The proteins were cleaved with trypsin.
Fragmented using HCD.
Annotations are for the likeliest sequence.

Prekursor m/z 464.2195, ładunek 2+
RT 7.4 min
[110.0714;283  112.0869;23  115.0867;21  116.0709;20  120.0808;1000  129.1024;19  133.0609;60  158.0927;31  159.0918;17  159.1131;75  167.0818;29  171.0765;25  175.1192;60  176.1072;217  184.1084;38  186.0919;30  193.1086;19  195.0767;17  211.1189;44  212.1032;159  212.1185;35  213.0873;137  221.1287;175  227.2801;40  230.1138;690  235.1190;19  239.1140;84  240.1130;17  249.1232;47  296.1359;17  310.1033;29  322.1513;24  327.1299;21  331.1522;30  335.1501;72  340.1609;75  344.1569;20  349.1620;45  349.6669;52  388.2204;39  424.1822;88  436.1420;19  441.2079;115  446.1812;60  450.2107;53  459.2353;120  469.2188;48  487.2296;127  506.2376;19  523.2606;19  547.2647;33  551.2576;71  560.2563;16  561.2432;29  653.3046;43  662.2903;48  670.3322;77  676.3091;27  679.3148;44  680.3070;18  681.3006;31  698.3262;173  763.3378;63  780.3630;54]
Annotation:
mz,ion
133.0609,y1 +N
230.1138,y2 +P
344.1569,y3 +N
441.2079,y4 +P
679.3148,y6 +TH
340.1609,y6^2+
780.3630,y7 +T
249.1232,b2 +FT
487.2296,b4 +TH
698.3262,b6 +PN
349.6669,b6^2+
212.1032,y2-18
213.0873,y2-17
327.1299,y3-17
424.1822,y4-17
561.2432,y5-17
662.2903,y6-17
331.1522,y6-18^2+
763.3378,y7-17
469.2188,b4-18
681.3006,b6-17
221.1287,a2
459.2353,a4
670.3322,a6
211.1189,int(TH-28)
235.1190,int(HP)
239.1140,int(TH)
349.1620,int(HPN)
450.2107,int(THPN)
110.0714,imm. H
120.0808,imm. F
Ranking: {"FTTHPNPN": "secure, 99%"}
Modified residues: none; Chemical formula: C41H58N12O13; Theoretical neutral mass: 926.4246 Da; Share of listed intensity explained: 76%; Backbone bonds with an ion: 6 of 7; Precursor neutral mass: 926.424 Da; Termini: one end was not made by the enzyme